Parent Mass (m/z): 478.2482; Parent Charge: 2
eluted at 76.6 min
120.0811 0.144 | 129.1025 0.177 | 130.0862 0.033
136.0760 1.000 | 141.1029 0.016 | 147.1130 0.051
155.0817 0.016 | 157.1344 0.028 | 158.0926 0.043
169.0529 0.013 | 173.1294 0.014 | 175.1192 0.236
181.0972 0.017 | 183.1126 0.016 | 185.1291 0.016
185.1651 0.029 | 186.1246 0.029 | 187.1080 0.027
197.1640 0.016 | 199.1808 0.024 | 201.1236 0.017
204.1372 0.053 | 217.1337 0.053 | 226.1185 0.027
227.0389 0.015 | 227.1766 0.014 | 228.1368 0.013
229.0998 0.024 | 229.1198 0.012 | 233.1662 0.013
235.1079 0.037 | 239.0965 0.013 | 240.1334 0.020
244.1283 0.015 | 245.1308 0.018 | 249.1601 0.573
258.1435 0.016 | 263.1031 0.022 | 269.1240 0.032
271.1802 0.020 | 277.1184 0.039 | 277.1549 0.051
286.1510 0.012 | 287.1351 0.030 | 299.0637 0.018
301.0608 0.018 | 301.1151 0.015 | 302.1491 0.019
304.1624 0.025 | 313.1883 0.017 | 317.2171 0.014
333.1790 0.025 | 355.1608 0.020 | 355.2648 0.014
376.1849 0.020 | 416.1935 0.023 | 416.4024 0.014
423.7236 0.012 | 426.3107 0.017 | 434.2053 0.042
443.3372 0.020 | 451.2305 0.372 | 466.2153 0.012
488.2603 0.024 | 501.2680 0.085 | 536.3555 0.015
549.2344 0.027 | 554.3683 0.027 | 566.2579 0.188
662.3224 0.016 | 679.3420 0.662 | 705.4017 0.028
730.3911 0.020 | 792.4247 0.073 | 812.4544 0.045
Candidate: YILDFER
Posterior probability: 99%
Lower-ranked matches: nothing close
Share of listed intensity explained: 73%
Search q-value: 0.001
Stretches of unproven order: none
Ions assigned:
120.0811 → imm(F)
136.0760 → imm(Y)
158.0926 → y1-NH3
175.1192 → y1
199.1808 → int. IL-CO
201.1236 → int. LD-CO
227.1766 → int. IL
229.1198 → int. LD
235.1079 → int. DF-CO
249.1601 → a2
263.1031 → int. DF
277.1184 → int. FE
277.1549 → b2
286.1510 → y2-H2O
287.1351 → y2-NH3
304.1624 → y2
376.1849 → int. LDF
434.2053 → y3-NH3
451.2305 → y3
549.2344 → y4-NH3
566.2579 → y4
679.3420 → y5
792.4247 → y6

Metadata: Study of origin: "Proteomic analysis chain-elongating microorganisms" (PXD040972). Sample details: organism: Clostridium kluyveri-dominated enrichment culture; material: cell pellet; medium: mineral medium. Protease: trypsin. Which instrument and fragmentation? Q Exactive and HCD.